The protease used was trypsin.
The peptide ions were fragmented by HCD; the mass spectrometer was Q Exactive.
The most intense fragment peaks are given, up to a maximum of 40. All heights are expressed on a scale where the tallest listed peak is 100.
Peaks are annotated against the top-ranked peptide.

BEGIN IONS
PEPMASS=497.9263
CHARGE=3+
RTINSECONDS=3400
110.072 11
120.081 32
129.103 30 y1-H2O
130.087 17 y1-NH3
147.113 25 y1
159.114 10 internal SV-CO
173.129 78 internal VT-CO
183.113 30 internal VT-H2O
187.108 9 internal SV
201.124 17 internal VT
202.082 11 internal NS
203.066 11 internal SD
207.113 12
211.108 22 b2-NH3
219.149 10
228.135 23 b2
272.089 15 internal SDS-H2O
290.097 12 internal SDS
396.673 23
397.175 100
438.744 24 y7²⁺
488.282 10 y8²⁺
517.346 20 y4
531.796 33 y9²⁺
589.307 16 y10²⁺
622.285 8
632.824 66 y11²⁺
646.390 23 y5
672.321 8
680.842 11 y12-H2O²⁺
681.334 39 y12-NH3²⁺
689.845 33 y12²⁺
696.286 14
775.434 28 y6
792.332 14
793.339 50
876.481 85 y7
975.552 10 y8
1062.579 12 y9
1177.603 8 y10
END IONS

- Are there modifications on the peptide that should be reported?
  No, nothing to report.

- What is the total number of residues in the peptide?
  Residue count: 13.

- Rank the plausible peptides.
  LNSDSVTEETLRK
Confidence: 99%

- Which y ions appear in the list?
  y1, y4, y5, y6, y7, y8, y9, y10, y11 and y12.

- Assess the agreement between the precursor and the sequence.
  The m/z calculates to 497.9265, so the error is -0.4 ppm.

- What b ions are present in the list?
  b2.